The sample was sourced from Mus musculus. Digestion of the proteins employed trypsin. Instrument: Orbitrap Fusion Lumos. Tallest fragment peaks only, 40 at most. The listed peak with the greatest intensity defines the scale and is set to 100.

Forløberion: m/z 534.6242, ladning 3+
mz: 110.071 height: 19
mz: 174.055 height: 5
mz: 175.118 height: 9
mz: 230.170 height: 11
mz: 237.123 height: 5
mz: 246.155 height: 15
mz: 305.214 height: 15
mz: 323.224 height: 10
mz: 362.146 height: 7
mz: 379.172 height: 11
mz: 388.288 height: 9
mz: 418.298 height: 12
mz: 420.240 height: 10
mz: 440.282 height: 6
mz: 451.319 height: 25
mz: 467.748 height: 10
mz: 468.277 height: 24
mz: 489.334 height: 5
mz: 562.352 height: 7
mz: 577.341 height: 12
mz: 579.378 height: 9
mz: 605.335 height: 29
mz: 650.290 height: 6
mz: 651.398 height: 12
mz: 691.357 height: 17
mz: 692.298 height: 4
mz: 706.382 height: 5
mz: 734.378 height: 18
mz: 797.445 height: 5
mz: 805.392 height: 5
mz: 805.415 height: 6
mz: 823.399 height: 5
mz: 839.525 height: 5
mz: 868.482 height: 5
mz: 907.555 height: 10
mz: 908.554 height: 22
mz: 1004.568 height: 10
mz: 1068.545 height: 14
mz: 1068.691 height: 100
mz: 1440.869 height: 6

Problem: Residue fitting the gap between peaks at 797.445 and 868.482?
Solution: Taking the difference yields 71.037, in agreement with alanine (A), residue mass 71.037.

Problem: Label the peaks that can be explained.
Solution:
m/z 605.335: b2
m/z 451.319: y1
m/z 468.277: b1
m/z 110.071: H immonium
m/z 734.378: b3
m/z 305.214: tag ion
m/z 577.341: a2
m/z 579.378: y2
m/z 562.352: y2-NH3
m/z 440.282: a1
m/z 805.415: b4
m/z 706.382: a3
m/z 868.482: y4
m/z 797.445: y3

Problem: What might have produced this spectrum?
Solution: (tmtpro)-YHEAW(diox)QK(tmtpro), highly likely, 90%

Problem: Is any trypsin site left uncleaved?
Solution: Zero missed sites.